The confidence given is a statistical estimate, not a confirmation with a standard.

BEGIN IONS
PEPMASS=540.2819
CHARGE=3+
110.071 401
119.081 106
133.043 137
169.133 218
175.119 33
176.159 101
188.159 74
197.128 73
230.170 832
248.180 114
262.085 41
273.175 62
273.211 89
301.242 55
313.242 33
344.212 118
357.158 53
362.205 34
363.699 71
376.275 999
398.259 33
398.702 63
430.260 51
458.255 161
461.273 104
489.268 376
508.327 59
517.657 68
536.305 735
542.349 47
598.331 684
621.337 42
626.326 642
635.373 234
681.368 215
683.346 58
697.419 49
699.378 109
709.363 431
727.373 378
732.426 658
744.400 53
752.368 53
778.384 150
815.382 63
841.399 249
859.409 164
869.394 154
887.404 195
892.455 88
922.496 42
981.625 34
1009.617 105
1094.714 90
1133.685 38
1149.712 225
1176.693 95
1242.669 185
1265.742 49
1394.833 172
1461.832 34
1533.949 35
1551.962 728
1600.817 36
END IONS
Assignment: [TMT6plex]-C[Carbamidomethyl]VHTC[Carbamidomethyl]PVC[Carbamidomethyl]K[TMT6plex]
Assignment confidence: almost certain
Alternatives: none
Calculated mass: 1617.8195 Da
Matched intensity: 65%
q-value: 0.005
Protein: VWFC domain-containing protein (NEMVEDRAFT_v1g244261, A7SC95)
Species: Nematostella vectensis
Measured neutral mass: 1617.824 Da
Peptide ends: one end was not made by the enzyme
Marked peaks: y1 = 376.275, y2 = 536.305, y3 = 635.373, y4 = 732.426, y5 = 892.455, b2 = 489.268, b3 = 626.326, b4 = 727.373, b5 = 887.404, b4-H2O = 709.363, b5-H2O = 869.394, a1 = 362.205, a2 = 461.273, a3 = 598.331, a4 = 699.378, a5 = 859.409, int(PV-CO) = 169.133, int(PV) = 197.128, int(TC[Carbamidomethyl]) = 262.085, int(C[Carbamidomethyl]PV) = 357.158, immonium H = 110.071, immonium C(cam) = 133.043, intact tag = 230.170

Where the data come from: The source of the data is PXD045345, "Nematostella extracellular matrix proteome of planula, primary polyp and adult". The analysed material came from Nematostella vectensis. Recorded for this sample: material: decellularized mesoglea (extracellular matrix). Digestion protease: trypsin. Source instrument: Q Exactive.